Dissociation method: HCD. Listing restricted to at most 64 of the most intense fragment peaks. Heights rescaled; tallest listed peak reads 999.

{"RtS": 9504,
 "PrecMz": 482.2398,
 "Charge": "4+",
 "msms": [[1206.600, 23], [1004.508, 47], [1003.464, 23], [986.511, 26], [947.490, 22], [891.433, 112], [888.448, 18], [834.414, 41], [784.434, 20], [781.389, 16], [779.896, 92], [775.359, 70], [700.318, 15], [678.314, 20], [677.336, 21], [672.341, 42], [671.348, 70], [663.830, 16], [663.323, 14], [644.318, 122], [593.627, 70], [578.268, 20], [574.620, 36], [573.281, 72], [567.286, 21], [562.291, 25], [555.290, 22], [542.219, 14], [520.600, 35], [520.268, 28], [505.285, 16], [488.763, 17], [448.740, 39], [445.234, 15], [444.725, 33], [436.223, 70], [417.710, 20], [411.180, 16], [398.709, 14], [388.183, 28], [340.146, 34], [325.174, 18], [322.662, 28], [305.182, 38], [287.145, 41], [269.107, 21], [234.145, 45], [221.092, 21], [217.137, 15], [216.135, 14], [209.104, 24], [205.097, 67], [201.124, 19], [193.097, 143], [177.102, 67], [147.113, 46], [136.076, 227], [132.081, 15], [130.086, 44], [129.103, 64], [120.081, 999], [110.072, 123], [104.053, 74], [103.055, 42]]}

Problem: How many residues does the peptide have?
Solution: It has 17 residues.

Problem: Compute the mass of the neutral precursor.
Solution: It comes to 1924.930 Da, via (m/z − 1.00728) × 4.

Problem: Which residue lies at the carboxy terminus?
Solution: Lysine, i.e. K.

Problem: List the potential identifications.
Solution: FGYSNRVVDLMAHMASK
ID confidence: 99%
Alternative assignments: n/a

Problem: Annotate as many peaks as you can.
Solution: 104.053 [imm M], 110.072 [imm H], 120.081 [imm F], 129.103 [y(1)-H2O], 130.086 [y(1)-NH3], 136.076 [imm Y], 147.113 [y(1)], 177.102 [a(2)], 193.097 [int. GY-CO], 205.097 [b(2)], 209.104 [int. AH], 216.135 [y(2)-H2O], 221.092 [int. GY], 234.145 [y(2)], 269.107 [int. HM], 287.145 [y(5)^2], 305.182 [y(3)], 322.662 [y(6)^2], 340.146 [int. MAH], 388.183 [y(7)^2], 411.180 [int. AHMA], 436.223 [y(4)], 444.725 [y(8)^2], 520.268 [y(14)^3], 520.600 [y(14)^3 iso1], 567.286 [b(10)-H2O^2], 573.281 [y(5)], 574.620 [y(15)^3], 593.627 [y(16)^3], 644.318 [y(6)], 677.336 [b(12)^2], 775.359 [y(7)], 779.896 [y(14)^2], 888.448 [y(8)], 1003.464 [y(9)]

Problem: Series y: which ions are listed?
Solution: y1, y2, y3, y4, y5, y6, y7, y8, y9, y14, y15 and y16.